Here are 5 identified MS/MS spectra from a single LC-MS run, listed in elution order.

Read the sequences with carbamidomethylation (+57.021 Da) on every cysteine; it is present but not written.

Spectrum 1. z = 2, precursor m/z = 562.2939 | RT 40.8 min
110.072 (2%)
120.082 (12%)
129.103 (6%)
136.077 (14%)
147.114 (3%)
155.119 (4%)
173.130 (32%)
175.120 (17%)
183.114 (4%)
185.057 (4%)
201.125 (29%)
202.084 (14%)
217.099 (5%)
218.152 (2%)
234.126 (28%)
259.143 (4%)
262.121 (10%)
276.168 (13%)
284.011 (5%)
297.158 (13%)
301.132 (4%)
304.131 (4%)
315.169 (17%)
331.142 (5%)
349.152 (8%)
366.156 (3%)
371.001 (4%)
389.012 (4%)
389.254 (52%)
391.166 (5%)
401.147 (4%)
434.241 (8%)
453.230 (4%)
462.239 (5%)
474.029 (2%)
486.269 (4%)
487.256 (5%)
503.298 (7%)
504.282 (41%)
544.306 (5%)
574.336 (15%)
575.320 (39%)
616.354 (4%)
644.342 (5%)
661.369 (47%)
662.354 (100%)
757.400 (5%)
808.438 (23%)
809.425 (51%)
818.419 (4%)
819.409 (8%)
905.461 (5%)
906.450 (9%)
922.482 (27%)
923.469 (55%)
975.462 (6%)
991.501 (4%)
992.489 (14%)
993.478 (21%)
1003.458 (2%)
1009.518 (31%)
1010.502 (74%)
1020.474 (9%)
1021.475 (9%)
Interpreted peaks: y1 +R = 175.120, y2 +T = 276.168, y3 +L = 389.254, y4 +N(+0.98) = 504.282, y5 +A = 575.320, y6 +S = 662.354, y7 +F = 809.425, y8 +N = 923.469, y9 +S = 1010.502, b2 +IS = 201.125, b3 +N = 315.169, b4 +F = 462.239, y2-NH3 = 259.143, y4-H2O = 486.269, y4-NH3 = 487.256, y6-H2O = 644.342, y8-H2O = 905.461, y8-NH3 = 906.450, y8-H2O^2 = 453.230, y9-H2O = 992.489, y9-NH3 = 993.478, b2-H2O = 183.114, b3-H2O = 297.158, a2 = 173.130, a4 = 434.241, internal-SN = 202.084, internal-NF-CO = 234.126, internal-NF = 262.121, internal-SNF-H2O = 331.142, internal-SNF = 349.152, immonium F = 120.082
Proposed sequence: ISNFSAN(+0.98)LTR
Match confidence: very strong
Modifications: deamidation on N7; Explained intensity: 71%; Backbone bonds with an ion: 9 of 9; From protein: Neuronal acetylcholine receptor subunit alpha-3 (CHRNA3, P32297); Position in protein: 412-421; Organism: Homo sapiens

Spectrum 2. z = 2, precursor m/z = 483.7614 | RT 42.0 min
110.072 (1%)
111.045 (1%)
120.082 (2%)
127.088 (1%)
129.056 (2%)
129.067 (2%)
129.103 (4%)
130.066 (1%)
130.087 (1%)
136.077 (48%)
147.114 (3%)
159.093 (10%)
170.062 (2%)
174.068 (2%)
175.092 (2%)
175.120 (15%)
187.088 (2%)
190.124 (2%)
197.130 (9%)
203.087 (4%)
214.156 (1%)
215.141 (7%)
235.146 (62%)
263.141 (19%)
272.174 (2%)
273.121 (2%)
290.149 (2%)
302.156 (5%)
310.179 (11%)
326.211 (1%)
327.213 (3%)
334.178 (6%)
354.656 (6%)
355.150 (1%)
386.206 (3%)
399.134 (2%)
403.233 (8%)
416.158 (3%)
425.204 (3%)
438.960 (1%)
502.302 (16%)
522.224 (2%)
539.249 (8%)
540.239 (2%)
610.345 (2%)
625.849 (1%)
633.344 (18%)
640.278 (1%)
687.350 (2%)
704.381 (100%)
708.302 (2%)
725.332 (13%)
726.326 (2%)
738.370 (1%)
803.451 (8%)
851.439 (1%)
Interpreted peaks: y1 +R = 175.120, y2 +D = 290.149, y3 +I = 403.233, y4 +V = 502.302, y5 +M = 633.344, y6 +A = 704.381, y7 +V = 803.451, b2 +YV = 263.141, b3 +A = 334.178, y2-NH3 = 273.121, y3-NH3 = 386.206, y6-NH3 = 687.350, a2 = 235.146, internal-AM-CO = 175.092, internal-AM = 203.087, internal-VAM = 302.156, immonium Y = 136.077
Proposed sequence: YVAMVIDR
Match confidence: very strong
Modifications: none; Explained intensity: 72%; Backbone bonds with an ion: 7 of 7

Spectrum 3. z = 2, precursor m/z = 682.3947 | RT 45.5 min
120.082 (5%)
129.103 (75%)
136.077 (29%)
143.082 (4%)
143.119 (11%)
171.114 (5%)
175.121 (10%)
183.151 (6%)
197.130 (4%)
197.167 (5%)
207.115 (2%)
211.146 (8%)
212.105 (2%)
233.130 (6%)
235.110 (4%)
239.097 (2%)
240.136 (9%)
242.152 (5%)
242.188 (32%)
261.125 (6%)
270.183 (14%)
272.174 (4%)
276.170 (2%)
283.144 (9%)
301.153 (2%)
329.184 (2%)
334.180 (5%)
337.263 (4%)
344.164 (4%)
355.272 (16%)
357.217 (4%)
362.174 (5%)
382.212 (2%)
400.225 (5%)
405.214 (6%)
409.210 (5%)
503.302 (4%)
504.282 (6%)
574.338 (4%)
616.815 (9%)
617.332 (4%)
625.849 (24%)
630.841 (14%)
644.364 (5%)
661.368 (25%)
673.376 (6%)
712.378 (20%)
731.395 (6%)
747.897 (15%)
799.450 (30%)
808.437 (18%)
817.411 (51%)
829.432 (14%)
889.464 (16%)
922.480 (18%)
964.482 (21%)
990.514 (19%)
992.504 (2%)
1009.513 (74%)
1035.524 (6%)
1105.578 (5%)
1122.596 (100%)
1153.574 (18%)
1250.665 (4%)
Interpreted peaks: y1 +R = 175.121, y2 +T = 276.170, y4 +NL = 503.302, y5 +A = 574.338, y6 +S = 661.368, y7 +F = 808.437, y8 +N = 922.480, y9 +S = 1009.513, y10 +I = 1122.596, y11^2 +K = 625.849, b2 +IK = 242.188, b3 +I = 355.272, y10-NH3 = 1105.578, y11-NH3^2 = 617.332, b3-H2O = 337.263, internal-FS-CO = 207.115, internal-FS = 235.110, internal-NLT = 329.184, internal-ANLT = 400.225, immonium F = 120.082
Proposed sequence: IKISNFSANLTR
Match confidence: very strong
Modifications: none; Explained intensity: 42%; Backbone bonds with an ion: 10 of 11; From protein: Neuronal acetylcholine receptor subunit alpha-3 (CHRNA3, P32297); Position in protein: 410-421; Organism: Homo sapiens

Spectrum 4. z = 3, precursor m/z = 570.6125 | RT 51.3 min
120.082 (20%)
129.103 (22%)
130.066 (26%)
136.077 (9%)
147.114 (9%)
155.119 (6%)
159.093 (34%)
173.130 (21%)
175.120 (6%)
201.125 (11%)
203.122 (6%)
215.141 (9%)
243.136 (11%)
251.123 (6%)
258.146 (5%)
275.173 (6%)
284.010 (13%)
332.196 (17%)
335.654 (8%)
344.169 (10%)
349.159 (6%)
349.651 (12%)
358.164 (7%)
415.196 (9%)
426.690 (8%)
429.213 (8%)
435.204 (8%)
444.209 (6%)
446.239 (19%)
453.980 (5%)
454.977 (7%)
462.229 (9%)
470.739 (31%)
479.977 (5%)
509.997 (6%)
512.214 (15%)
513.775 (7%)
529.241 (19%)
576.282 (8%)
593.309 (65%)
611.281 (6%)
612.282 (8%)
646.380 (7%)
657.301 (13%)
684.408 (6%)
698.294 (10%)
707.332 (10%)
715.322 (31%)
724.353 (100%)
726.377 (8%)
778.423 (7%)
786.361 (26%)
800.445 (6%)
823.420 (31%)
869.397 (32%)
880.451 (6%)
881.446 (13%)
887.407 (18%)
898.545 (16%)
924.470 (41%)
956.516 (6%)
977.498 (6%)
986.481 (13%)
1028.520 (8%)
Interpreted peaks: y1 +K = 147.114, y2 +Q = 275.173, y3 +G = 332.196, y4 +N = 446.239, y5 +F = 593.309, y6 +M = 724.353, y7 +V = 823.420, y8 +T = 924.470, b4 = 415.196, b5 +N = 529.241, b6 +W = 715.322, b6^2 = 358.164, b7 +A = 786.361, b8 +T = 887.407, b8^2 = 444.209, b9 +V = 986.481, y1-H2O = 129.103, y2-NH3 = 258.146, y4-NH3 = 429.213, y5-NH3 = 576.282, y9-H2O = 977.498, b5-NH3 = 512.214, b6-NH3 = 698.294, b6-H2O^2 = 349.159, b6-NH3^2 = 349.651, b8-H2O = 869.397, b8-H2O^2 = 435.204, internal-TV-CO = 173.130, internal-TV = 201.125, immonium F = 120.082, immonium W = 159.093
Proposed sequence: KGNDNWATVMFNGQK
Match confidence: very strong
Modifications: none; Explained intensity: 67%; Backbone bonds with an ion: 11 of 14; From protein: Neutrophil cytosol factor 2 (NCF2, P19878); Position in protein: 272-286; Organism: Homo sapiens

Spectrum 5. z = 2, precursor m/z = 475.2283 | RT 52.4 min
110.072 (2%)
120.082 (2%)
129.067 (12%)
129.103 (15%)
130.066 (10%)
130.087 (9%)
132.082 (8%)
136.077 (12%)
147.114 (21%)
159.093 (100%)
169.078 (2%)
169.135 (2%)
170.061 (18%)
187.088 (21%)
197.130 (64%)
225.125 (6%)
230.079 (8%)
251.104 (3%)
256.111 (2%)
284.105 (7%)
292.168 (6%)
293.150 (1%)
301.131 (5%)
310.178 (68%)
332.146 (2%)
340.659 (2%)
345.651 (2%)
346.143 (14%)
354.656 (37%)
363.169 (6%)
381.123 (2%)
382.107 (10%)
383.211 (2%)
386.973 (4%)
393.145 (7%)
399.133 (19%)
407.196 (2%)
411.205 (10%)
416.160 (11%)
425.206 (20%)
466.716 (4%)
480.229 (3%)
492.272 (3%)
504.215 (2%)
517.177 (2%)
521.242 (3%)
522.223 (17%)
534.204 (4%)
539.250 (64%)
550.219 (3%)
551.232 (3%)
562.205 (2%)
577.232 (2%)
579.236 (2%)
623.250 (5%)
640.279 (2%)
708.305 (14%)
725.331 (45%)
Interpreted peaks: y1 +K = 147.114, y2 +Y = 310.178, y3 +D = 425.206, y4 +N = 539.250, y5 +W = 725.331, y5^2 = 363.169, b2 +(-17.03)-QI = 225.125, b3 +W = 411.205, b5 +ND = 640.279, y1-H2O = 129.103, y1-NH3 = 130.087, y2-H2O = 292.168, y2-NH3 = 293.150, y3-H2O = 407.196, y4-H2O = 521.242, y4-NH3 = 522.223, y5-NH3 = 708.305, y5-NH3^2 = 354.656, b5-NH3 = 623.250, a2 = 197.130, a3 = 383.211, precursor-NH3^2 = 466.716, internal-ND = 230.079, internal-WN = 301.131, internal-NDY = 393.145, internal-WND = 416.160, immonium Y = 136.077, immonium W = 159.093
Proposed sequence: (-17.03)-QIWNDYK
Match confidence: very strong
Modifications: cyclisation to pyroglutamate on the N-terminus; Explained intensity: 77%; Backbone bonds with an ion: 5 of 6; From protein: Neuronal acetylcholine receptor subunit alpha-3 (CHRNA3, P32297); Position in protein: 89-95; Organism: Homo sapiens

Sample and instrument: The biological material was derived from Homo sapiens. The sample was digested using trypsin. Peptide fragmentation: HCD.